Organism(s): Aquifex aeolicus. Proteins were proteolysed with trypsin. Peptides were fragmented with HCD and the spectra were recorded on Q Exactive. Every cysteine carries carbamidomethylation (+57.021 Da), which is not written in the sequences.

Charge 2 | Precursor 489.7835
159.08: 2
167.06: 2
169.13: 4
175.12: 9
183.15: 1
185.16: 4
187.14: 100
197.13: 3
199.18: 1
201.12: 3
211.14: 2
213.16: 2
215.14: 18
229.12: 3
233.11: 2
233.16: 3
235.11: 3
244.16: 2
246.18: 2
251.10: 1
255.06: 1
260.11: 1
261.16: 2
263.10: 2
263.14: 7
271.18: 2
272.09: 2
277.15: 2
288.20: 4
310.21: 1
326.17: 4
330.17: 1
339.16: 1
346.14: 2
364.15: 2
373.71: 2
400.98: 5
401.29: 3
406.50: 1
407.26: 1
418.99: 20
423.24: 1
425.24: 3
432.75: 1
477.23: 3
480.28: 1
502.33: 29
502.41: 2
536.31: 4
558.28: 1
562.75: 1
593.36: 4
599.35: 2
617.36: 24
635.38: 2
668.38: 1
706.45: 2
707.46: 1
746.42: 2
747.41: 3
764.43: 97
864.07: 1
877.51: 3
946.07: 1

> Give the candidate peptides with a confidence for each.
TLFDTLLR
Posterior probability: 99%

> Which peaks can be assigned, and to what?
y1+ = 175.12, a2+ = 187.14, b2-H2O+ = 197.13, b2+ = 215.14, internal LF-CO = 233.16, internal FD-CO = 235.11, internal LF = 261.16, internal FD = 263.10, y2-NH3+ = 271.18, y2+ = 288.20, internal FDT-H2O = 346.14, internal FDT = 364.15, y6-H2O++ = 373.71, y3+ = 401.29, b4+ = 477.23, y4+ = 502.33, y5-H2O+ = 599.35, y5+ = 617.36, y6-H2O+ = 746.42, y6-NH3+ = 747.41, y6+ = 764.43, y7+ = 877.51